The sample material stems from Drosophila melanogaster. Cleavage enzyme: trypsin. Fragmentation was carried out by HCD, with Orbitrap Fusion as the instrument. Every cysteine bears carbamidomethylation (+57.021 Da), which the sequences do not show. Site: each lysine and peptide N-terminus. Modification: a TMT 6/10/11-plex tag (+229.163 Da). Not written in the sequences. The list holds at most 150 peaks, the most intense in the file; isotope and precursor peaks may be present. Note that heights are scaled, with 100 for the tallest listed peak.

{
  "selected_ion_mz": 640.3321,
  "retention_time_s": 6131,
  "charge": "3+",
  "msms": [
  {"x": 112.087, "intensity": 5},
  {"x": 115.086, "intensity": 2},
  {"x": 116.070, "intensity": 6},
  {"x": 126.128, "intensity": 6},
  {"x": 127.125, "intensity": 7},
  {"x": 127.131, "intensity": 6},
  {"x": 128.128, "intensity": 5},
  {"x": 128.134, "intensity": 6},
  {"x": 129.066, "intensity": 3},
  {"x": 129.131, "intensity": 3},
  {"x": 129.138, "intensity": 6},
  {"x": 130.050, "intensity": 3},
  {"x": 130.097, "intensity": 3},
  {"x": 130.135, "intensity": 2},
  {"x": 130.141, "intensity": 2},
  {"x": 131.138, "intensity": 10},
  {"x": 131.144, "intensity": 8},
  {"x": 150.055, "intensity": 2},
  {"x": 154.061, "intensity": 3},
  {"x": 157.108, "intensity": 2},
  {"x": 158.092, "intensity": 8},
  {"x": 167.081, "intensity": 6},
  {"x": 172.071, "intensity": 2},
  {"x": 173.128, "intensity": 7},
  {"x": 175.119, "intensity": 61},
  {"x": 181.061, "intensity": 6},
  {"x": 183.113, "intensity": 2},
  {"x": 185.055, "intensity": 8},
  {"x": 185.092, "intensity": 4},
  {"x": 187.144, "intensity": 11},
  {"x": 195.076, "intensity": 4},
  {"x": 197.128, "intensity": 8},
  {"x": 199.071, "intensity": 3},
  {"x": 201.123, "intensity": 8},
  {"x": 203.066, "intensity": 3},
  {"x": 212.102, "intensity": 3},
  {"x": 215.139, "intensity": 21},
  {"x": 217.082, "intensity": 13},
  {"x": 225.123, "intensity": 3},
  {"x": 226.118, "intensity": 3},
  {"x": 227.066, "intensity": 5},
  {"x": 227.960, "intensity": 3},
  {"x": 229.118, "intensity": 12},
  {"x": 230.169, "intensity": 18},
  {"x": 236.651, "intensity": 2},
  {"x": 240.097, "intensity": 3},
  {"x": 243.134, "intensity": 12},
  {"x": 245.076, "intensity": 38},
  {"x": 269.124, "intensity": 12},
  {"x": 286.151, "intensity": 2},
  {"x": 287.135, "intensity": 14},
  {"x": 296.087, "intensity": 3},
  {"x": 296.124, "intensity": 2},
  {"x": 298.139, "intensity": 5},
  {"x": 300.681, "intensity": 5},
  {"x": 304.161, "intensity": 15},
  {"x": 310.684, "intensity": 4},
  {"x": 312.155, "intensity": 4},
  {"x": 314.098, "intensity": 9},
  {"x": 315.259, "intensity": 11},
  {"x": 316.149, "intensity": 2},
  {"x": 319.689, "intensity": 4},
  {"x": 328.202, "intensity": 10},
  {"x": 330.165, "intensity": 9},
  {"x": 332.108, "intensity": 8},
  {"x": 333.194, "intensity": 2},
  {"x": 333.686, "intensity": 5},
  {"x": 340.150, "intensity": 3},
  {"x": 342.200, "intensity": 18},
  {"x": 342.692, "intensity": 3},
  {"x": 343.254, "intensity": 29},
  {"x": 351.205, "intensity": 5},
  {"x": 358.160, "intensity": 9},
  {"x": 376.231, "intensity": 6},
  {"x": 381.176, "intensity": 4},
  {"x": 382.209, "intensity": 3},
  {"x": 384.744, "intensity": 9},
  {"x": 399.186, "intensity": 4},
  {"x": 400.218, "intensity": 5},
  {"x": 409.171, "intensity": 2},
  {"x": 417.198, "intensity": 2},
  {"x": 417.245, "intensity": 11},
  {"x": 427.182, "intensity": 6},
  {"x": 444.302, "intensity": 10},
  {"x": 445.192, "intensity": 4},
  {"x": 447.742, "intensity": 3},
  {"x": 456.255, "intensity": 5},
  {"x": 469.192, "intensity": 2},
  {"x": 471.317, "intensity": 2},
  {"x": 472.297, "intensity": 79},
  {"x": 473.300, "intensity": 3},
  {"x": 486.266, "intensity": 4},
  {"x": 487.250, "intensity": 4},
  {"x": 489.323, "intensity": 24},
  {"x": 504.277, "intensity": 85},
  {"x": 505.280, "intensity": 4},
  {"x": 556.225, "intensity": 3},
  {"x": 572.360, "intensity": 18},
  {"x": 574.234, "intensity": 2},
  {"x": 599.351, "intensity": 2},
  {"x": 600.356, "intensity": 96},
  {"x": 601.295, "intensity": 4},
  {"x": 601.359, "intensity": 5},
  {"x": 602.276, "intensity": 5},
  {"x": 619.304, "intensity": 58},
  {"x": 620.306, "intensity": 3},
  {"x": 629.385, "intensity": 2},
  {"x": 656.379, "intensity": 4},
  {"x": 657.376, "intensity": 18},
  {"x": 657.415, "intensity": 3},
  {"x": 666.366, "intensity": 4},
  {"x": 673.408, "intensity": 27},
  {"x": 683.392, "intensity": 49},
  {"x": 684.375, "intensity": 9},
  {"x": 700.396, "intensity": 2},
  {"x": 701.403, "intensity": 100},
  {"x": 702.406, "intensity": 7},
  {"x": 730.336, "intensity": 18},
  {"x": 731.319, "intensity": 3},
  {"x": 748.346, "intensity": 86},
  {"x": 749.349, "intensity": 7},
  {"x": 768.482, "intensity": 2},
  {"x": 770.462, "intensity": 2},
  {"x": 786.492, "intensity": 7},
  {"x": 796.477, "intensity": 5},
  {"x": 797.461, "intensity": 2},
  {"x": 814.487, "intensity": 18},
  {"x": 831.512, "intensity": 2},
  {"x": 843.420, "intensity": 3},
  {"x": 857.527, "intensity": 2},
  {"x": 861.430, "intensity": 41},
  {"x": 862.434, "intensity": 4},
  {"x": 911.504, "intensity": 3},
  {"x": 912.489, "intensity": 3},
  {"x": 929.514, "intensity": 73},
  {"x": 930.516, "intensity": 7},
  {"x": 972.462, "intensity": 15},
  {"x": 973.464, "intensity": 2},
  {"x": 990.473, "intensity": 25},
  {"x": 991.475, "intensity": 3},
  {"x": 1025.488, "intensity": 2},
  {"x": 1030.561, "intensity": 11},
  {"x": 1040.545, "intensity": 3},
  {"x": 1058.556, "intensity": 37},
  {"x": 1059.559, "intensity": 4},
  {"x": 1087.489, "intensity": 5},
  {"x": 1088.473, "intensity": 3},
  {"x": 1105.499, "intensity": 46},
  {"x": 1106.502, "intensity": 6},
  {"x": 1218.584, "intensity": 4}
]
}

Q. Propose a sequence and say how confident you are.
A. LEQTLDELEDSLER 99%

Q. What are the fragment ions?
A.
mz,ion
112.087,imm R-NH3
126.128,reporter ion
127.125,reporter ion
127.131,reporter ion
128.128,reporter ion
128.134,reporter ion
129.131,reporter ion
129.138,reporter ion
130.135,reporter ion
130.141,reporter ion
131.138,reporter ion
131.144,reporter ion
157.108,y1-H2O
158.092,y1-NH3
173.128,int. SL-CO
175.119,y1
183.113,int. SL-H2O
185.055,int. DS-H2O
187.144,int. TL-CO
197.128,int. TL-H2O
201.123,int. SL
203.066,int. DS
215.139,int. TL
217.082,int. DE-CO
225.123,int. EL-H2O
227.066,int. DE-H2O
229.118,int. LD
230.169,intact tag
243.134,int. EL
245.076,int. DE
286.151,y2-H2O
287.135,y2-NH3
298.139,int. DSL-H2O
304.161,y2
312.155,int. TLD-H2O
314.098,int. EDS-H2O
315.259,a1
316.149,int. DSL
330.165,int. TLD
332.108,int. EDS
340.150,int. LDE-H2O
343.254,b1
358.160,int. LDE
400.218,y3-NH3
417.245,y3
444.302,a2
445.192,int. LEDS
472.297,b2
473.300,b2 M+1
486.266,y4-H2O
487.250,y4-NH3
504.277,y4
505.280,y4 M+1
572.360,a3
600.356,b3
601.295,y5-H2O
601.359,b3 M+1
602.276,y5-NH3
619.304,y5
620.306,y5 M+1
673.408,a4
683.392,b4-H2O
684.375,b4-NH3
701.403,b4
702.406,b4 M+1
730.336,y6-H2O
731.319,y6-NH3
748.346,y6
749.349,y6 M+1
786.492,a5
796.477,b5-H2O
797.461,b5-NH3
814.487,b5
843.420,y7-H2O
861.430,y7
862.434,y7 M+1
911.504,b6-H2O
912.489,b6-NH3
929.514,b6
930.516,b6 M+1
972.462,y8-H2O
973.464,y8-H2O M+1
990.473,y8
991.475,y8 M+1
1030.561,a7
1040.545,b7-H2O
1058.556,b7
1059.559,b7 M+1
1087.489,y9-H2O
1088.473,y9-NH3
1105.499,y9
1106.502,y9 M+1
1218.584,y10

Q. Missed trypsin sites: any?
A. No.